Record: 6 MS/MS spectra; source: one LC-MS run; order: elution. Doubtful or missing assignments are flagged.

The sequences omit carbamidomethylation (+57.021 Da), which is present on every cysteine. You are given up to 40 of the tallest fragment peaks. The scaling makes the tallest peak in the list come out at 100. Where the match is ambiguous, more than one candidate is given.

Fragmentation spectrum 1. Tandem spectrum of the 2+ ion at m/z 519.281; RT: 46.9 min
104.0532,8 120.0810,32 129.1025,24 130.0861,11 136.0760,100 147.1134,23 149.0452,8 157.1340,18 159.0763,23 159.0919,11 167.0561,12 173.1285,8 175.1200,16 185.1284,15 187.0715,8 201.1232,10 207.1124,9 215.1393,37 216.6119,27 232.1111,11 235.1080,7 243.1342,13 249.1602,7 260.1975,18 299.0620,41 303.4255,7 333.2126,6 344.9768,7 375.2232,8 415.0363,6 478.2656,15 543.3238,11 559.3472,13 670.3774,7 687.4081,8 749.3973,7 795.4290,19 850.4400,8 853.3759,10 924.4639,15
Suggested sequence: LESIGYEVK (70%)
Peak annotations: 129.1025 y1-H2O | 130.0861 y1-NH3 | 136.0760 immonium Y | 147.1134 y1 | 215.1393 a2 | 243.1342 b2 | 375.2232 y3 | 795.4290 y7 | 924.4639 y8

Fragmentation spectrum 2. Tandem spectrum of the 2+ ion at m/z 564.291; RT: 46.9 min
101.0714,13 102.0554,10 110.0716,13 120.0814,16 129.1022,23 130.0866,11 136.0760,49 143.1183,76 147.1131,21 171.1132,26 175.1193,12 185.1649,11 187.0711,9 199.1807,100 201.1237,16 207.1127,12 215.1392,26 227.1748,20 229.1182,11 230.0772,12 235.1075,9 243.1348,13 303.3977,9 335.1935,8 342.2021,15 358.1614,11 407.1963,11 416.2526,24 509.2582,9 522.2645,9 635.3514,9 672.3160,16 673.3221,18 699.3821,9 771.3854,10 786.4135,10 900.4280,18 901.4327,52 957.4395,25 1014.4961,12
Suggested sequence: LEDAPWPATK (90%)
PTMs: none; Calculated monoisotopic mass: 1126.5659 Da
Peak annotations: 102.0554 immonium E | 129.1022 y1-H2O | 130.0866 y1-NH3 | 147.1131 y1 | 215.1392 a2 | 243.1348 b2 | 358.1614 b3 | 416.2526 y4 | 699.3821 y6 | 1014.4961 y9

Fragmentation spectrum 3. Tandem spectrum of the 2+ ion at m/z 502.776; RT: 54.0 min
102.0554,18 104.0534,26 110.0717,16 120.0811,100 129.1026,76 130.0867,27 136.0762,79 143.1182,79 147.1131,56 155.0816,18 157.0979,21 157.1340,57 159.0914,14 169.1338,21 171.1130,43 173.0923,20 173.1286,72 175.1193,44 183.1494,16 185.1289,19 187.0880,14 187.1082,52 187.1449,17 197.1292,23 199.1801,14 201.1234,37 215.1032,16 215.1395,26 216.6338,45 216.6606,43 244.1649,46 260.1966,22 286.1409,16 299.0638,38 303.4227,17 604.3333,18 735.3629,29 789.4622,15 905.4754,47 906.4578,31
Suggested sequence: VGLMNELTK (90%)
PTMs: none; Calculated monoisotopic mass: 1003.5372 Da
Peak annotations: 102.0554 immonium E | 104.0534 immonium M | 129.1026 a2 | 130.0867 y1-NH3 | 147.1131 y1 | 157.0979 b2 | 604.3333 y5 | 735.3629 y6 | 905.4754 y8

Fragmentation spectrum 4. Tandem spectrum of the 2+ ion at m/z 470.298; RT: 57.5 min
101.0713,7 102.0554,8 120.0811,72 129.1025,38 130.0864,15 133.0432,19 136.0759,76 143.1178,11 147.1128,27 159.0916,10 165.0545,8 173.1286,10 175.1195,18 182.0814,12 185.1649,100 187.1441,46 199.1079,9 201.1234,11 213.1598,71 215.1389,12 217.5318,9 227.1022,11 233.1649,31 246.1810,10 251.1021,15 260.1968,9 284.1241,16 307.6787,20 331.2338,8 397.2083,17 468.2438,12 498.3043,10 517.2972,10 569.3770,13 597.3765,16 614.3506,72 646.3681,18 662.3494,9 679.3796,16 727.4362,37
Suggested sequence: LVLPGELAK (90%)
PTMs: none; Calculated monoisotopic mass: 938.5801 Da
Peak annotations: 102.0554 immonium E | 129.1025 y1-H2O | 130.0864 y1-NH3 | 147.1128 y1 | 185.1649 a2 | 201.1234 y2-NH3 | 213.1598 b2 | 284.1241 int PGE | 307.6787 y6 2+ | 331.2338 y3 | 397.2083 int LPGE | 468.2438 int PGELA | 517.2972 y5 | 614.3506 y6 | 727.4362 y7

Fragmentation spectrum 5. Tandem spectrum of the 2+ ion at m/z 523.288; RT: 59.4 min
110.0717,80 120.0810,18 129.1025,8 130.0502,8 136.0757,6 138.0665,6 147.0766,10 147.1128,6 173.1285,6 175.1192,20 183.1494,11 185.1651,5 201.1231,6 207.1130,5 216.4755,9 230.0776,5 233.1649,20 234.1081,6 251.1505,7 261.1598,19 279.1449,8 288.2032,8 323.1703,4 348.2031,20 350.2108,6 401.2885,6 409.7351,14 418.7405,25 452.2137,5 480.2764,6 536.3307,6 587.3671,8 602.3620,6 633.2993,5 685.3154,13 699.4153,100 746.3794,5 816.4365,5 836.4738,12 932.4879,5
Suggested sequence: LSVLNGEWK (85%)
PTMs: none; Calculated monoisotopic mass: 1044.5604 Da
Peak annotations: 129.1025 y1-H2O | 147.1128 y1 | 173.1285 a2 | 201.1231 b2 | 633.2993 y5 | 746.3794 y6 | 932.4879 y8

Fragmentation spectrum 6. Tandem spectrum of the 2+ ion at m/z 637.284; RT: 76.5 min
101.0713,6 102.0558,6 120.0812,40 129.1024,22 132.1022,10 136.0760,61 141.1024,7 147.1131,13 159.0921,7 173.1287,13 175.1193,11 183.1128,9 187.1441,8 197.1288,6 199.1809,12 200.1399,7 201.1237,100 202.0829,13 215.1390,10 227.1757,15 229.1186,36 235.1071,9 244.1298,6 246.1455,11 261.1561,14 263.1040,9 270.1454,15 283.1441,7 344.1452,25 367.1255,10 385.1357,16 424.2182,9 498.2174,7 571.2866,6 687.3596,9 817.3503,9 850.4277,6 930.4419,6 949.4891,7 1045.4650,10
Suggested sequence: EGDTIDFYSNI (60%)
Peak annotations: 102.0558 a1 | 120.0812 immonium F | 132.1022 y1 | 136.0760 immonium Y | 229.1186 y2-NH3 | 246.1455 y2 | 385.1357 b4-H2O | 498.2174 b5-H2O

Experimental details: Protease used: trypsin. Peptides were fragmented with HCD.